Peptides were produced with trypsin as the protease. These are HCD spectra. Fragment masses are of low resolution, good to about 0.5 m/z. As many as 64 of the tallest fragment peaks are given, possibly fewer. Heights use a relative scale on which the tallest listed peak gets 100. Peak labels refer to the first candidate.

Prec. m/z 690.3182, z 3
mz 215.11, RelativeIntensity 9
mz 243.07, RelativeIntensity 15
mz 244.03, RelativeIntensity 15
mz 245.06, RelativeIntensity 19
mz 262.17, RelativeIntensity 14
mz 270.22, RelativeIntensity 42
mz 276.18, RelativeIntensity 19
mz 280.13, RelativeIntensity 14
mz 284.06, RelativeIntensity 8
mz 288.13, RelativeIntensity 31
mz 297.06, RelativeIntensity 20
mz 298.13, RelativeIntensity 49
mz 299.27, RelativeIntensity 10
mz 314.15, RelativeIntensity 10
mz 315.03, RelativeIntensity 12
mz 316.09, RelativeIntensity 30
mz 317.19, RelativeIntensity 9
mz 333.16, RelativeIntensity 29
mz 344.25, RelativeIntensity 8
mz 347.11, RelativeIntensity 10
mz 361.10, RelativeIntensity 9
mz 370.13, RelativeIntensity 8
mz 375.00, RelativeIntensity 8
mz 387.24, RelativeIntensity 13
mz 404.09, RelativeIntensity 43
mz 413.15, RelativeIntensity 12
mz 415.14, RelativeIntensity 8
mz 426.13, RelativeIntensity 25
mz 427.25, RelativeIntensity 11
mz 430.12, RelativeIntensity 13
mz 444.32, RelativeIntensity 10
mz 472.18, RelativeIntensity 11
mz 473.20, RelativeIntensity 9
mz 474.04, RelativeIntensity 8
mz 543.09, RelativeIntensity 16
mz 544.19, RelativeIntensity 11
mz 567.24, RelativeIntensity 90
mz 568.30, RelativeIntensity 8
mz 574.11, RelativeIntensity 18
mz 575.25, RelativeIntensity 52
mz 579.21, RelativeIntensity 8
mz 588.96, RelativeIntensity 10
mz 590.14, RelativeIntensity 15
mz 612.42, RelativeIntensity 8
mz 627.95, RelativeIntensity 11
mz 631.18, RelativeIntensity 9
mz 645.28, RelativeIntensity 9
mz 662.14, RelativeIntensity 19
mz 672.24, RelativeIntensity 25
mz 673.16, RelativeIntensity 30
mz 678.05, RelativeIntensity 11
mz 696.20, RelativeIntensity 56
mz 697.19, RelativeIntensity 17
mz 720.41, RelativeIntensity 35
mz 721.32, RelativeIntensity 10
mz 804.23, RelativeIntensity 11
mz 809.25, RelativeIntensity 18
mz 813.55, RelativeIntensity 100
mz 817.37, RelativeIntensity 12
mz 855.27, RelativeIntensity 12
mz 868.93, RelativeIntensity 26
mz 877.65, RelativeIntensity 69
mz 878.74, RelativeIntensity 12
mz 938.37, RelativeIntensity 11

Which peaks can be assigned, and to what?
262.17 → y2
333.16 → y3
404.09 → y4
567.24 → y5
696.20 → y6
809.25 → y7
938.37 → y8
720.41 → y12++
813.55 → y13++
877.65 → y14++
316.09 → b2
244.03 → y2-H2O
245.06 → y2-NH3
298.13 → b2-H2O
426.13 → b3-H2O
855.27 → b6-H2O
288.13 → a2
568.30 → y5 13C
697.19 → y6 13C

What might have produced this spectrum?
EWQWSREEEIEYAASR 99%

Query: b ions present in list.
b2.

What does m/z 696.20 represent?
m/z 696.20 is identified as y6, representing the last 6 residues (EYAASR), charge 1+.

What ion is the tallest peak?
Ion: y13++. m/z: 813.55. Corresponds to the last 13 residues (WSREEEIEYAASR), charge 2+.